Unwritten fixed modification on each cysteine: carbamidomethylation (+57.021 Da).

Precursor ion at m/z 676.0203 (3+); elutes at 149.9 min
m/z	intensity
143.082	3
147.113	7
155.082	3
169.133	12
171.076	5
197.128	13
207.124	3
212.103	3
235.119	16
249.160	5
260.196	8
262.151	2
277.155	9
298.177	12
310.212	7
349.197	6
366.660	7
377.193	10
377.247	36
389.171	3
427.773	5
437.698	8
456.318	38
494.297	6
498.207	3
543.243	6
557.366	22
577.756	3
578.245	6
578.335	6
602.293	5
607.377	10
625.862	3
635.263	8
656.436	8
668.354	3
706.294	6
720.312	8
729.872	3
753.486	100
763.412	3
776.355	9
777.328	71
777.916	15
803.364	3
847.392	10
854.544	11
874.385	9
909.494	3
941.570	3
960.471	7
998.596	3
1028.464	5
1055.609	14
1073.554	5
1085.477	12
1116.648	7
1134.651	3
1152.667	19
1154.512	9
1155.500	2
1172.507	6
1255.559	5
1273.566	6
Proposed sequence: AAPHPMDGPPGGSTPVTPVIK
Reliability: 99%
PTMs: none
Formula: C90H144N24O27S
Precursor error: +1.8 ppm
Matched intensity: 81%
Protein: Arf-GAP with Rho-GAP domain, ANK repeat and PH domain-containing protein 1 (ARAP1, Q96P48)
Residues: 310-330
Order not shown by the fragments: P3-H4, P5-D7, P18-V19
Matched peaks:
  143.082 b2
  147.113 y1
  155.082 internal GP
  169.133 internal PV-CO
  197.128 internal PV
  207.124 internal PH-CO
  212.103 internal PGG
  235.119 internal PH
  260.196 y2
  298.177 internal TPV
  310.212 internal PVI
  349.197 a4
  377.193 b4
  377.247 y7²⁺
  389.171 b8²⁺
  427.773 y8²⁺
  437.698 b9²⁺
  456.318 y4
  494.297 internal PVTPV
  543.243 b12²⁺
  557.366 y5
  577.756 b13-H2O²⁺
  607.377 internal PVTPVI
  635.263 internal PHPMDG
  656.436 y6
  720.312 b7
  753.486 y7
  777.328 b8
  854.544 y8
  874.385 b9
  941.570 y9
  998.596 y10
  1028.464 b11
  1055.609 y11
  1085.477 b12
  1134.651 y12-H2O
  1152.667 y12
  1154.512 b13-H2O
  1172.507 b13
  1255.559 b14-H2O
  1273.566 b14

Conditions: The sample analysed here came from Homo sapiens. Sample details: material: peripheral blood mononuclear cell nuclear extract; treatment: none (nuclear proteome); extract: nuclear extract, FASP digest; method: label-free, SAX fractionation; fraction: SAX pH 11. Note that fragmentation was by HCD.